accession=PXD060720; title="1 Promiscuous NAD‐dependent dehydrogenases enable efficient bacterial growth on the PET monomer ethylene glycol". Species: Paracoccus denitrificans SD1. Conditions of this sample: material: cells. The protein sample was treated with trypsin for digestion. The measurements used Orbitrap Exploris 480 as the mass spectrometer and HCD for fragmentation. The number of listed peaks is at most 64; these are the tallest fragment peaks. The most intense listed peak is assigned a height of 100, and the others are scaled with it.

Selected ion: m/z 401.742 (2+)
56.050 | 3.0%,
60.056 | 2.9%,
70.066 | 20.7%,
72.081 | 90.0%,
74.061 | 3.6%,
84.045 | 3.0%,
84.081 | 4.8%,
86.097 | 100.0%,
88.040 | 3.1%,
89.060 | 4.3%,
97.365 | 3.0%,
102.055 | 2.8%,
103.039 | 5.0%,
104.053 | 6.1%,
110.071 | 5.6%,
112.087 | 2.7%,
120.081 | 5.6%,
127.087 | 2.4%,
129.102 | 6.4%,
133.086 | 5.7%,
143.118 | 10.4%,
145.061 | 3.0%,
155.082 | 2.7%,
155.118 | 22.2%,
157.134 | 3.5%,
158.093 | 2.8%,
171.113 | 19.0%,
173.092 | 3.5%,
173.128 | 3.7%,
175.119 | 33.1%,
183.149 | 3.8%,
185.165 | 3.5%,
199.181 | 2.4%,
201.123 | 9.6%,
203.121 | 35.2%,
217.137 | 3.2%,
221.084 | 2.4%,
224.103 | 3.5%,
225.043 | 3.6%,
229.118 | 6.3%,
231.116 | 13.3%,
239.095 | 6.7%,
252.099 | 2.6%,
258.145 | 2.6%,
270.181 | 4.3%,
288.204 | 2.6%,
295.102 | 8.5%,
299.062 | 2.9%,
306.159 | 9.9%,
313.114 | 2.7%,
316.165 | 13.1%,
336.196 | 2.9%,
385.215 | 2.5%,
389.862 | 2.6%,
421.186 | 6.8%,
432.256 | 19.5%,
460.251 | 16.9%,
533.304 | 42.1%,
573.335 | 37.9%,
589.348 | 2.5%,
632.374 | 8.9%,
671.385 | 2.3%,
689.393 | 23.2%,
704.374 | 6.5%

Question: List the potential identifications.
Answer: {"LGVTGLSR": "99%"}

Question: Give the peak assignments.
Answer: Imm-V 72.081, Imm-T 74.061, Imm-L/I 86.097, Imm-R-NH3 112.087, a2 143.118, y1-NH3 158.093, b2 171.113, internal VT-CO 173.128, y1 175.119, internal VT 201.123, internal GVT 258.145, b3 270.181, y7-H2O++ 336.196, y4 432.256, y5 533.304, y6 632.374, y7-H2O 671.385, y7 689.393